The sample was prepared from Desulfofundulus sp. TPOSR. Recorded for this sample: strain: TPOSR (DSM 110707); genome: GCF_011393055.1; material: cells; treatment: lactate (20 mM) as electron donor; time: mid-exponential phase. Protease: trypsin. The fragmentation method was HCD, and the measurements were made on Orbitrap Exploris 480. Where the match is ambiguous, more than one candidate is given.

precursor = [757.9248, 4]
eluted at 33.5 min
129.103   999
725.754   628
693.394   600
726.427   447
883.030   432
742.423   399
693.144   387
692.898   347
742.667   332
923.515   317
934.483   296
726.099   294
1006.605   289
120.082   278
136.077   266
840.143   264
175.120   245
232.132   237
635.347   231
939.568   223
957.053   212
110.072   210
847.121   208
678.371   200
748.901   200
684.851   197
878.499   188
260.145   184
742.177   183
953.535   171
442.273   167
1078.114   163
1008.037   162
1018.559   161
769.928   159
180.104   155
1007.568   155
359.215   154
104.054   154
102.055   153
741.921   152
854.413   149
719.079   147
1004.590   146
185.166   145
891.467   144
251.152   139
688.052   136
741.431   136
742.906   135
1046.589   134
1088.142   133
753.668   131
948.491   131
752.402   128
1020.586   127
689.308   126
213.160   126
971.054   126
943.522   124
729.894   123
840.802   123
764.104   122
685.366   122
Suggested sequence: IM[+15.9949]HIDIDPAEIGKNVRVDIPLVGDVKR 90%
Modifications: oxidation on M2
Formula: C133H226N38O40S
Mass error: +5.3 ppm
Bonds covered: 8 of 26
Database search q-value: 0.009
Source protein: Acetolactate synthase (SAMN02745219_01104, A0A1M6E5E3)
Residues: 296-322
Fragment annotation: immonium E 102.06; immonium M 104.05; immonium H 110.07; y1 175.12; y8 2+ 442.27; y25 4+ 692.90; y25 4+ isotope 693.14; y25 4+ 2nd isotope 693.39; y20 3+ 725.75; precursor-CH4SO 4+ 741.92; precursor-CH4SO 4+ isotope 742.18; precursor-CH4SO 4+ 2nd isotope 742.42; precursor-NH3 4+ 753.67; y21 3+ 764.10; y23 3+ 840.14; b7 854.41; y16 2+ 883.03; y25 3+ 923.52; y17 2+ 939.57; b18-H2O 2+ 1008.04; y20 2+ 1088.14